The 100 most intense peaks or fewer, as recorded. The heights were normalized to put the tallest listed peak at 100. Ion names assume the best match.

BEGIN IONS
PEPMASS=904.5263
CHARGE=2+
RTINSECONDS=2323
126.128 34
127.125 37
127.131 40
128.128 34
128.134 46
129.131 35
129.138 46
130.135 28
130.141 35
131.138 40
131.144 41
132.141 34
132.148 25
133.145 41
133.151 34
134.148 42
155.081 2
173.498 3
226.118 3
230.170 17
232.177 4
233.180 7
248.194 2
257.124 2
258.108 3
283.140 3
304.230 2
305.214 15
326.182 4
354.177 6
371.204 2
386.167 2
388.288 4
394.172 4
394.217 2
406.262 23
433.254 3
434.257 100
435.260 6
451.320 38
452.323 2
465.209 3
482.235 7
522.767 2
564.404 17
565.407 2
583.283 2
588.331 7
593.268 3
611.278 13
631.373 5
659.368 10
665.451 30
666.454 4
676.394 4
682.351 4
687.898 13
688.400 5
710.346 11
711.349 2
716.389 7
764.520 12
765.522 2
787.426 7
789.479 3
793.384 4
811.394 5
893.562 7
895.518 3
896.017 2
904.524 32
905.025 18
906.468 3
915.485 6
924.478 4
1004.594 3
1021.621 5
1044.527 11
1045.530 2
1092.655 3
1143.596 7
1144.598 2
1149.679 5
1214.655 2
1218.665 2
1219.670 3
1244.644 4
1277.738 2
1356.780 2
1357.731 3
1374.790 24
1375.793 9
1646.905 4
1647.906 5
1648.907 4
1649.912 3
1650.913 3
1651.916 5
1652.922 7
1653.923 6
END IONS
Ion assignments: 126.128 (reporter); 127.125 (reporter); 127.131 (reporter); 128.128 (reporter); 128.134 (reporter); 129.131 (reporter); 129.138 (reporter); 130.135 (reporter); 130.141 (reporter); 131.138 (reporter); 131.144 (reporter); 132.141 (reporter); 132.148 (reporter); 133.145 (reporter); 133.151 (reporter); 134.148 (reporter); 155.081 (internal PG); 226.118 (internal PGA); 257.124 (internal GAQ); 258.108 (internal QE); 283.140 (internal PGAG); 305.214 (whole tag); 354.177 (internal PGAGA); 386.167 (internal GAQE); 406.262 (a1); 434.257 (b1); 435.260 (b1+i); 451.320 (y1); 452.323 (y1+i); 482.235 (internal PGAGAQ); 564.404 (y2); 565.407 (y2+i); 588.331 (b3); 631.373 (a4); 659.368 (b4); 665.451 (y3); 666.454 (y3+i); 687.898 (y11²⁺); 688.400 (y11²⁺+i); 716.389 (b5); 764.520 (y4); 765.522 (y4+i); 787.426 (b6); 893.562 (y5); 895.518 (parent-H2O²⁺); 896.017 (parent-H2O²⁺+i); 904.524 (parent²⁺); 905.025 (parent²⁺+i); 915.485 (b7); 1004.594 (y6-NH3); 1021.621 (y6); 1044.527 (b8); 1045.530 (b8+i); 1092.655 (y7); 1143.596 (b9); 1144.598 (b9+i); 1149.679 (y8); 1244.644 (b10); 1277.738 (y10); 1356.780 (y11-H2O); 1357.731 (b11); 1374.790 (y11); 1375.793 (y11+i)
Sequence: [TMTpro]-EPGAGAQEVTLK[TMTpro] (high)
Elemental formula: C67[13C]14H136N16[15N]4O25
Monoisotopic mass: 1807.0337 Da
Mass error: +2.4 ppm
Cleavages seen: 11 of 11
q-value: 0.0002
Source protein: Family with sequence similarity 171, member A1 (Fam171a1, A0A8I6AEW7)
Protein's organism: Rattus norvegicus
Neutral mass: 1807.038 Da
Order not fixed by the main ion series: none

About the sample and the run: The sample material stems from Rattus norvegicus. Sample details: material: whole brain. Enzymatic digestion was performed using trypsin. Instrument: Orbitrap Fusion, HCD.